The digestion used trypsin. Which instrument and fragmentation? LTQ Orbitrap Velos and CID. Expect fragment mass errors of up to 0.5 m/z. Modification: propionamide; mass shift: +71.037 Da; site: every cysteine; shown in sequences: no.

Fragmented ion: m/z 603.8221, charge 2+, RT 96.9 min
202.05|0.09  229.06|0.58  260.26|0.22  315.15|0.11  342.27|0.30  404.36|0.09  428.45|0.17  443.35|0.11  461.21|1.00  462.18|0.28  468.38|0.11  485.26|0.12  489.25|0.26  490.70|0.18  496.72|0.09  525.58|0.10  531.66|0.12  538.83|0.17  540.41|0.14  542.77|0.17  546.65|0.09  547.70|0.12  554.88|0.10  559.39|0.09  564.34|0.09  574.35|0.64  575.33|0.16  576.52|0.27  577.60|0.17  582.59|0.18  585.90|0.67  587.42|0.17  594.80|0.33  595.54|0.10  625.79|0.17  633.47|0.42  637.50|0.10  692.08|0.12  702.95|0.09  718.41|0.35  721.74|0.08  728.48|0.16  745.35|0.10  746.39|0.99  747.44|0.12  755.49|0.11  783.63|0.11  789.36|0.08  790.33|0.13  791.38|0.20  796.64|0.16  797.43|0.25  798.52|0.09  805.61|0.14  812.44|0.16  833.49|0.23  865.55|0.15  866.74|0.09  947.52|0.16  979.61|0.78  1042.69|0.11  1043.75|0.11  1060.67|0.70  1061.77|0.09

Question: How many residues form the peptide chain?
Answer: Its length is 11 residues.

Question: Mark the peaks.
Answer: 260.26 is y(2) +LQ, 461.21 is y(4) +SN, 574.35 is y(5) +L, 718.41 is y(7) +GS, 865.55 is y(8) +F, 342.27 is b(3) +LLD, 489.25 is b(4) +F, 633.47 is b(6) +GS, 746.39 is b(7) +L, 833.49 is b(8) +S, 947.52 is b(9) +N, 1060.67 is b(10) +L, 443.35 is y(4)-H2O, 728.48 is b(7)-H2O, 1042.69 is b(10)-H2O, 594.80 is precursor-H2O²⁺, 462.18 is y(4) isotope, 575.33 is y(5) isotope, 747.44 is b(7) isotope, 866.74 is y(8) isotope, 1061.77 is b(10) isotope

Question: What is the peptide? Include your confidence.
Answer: LLDFGSLSNLQ
Confidence: confident, 99%
Not ruled out: -

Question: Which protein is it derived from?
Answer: Small ribosomal subunit protein eS17 (RPS17, P08708), residues 108 to 118.

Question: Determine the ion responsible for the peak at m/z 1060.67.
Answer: m/z 1060.67 is b(10): the first 10 residues (LLDFGSLSNL), charge 1+.

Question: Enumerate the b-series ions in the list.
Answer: b3, b4, b6, b7, b8, b9 and b10.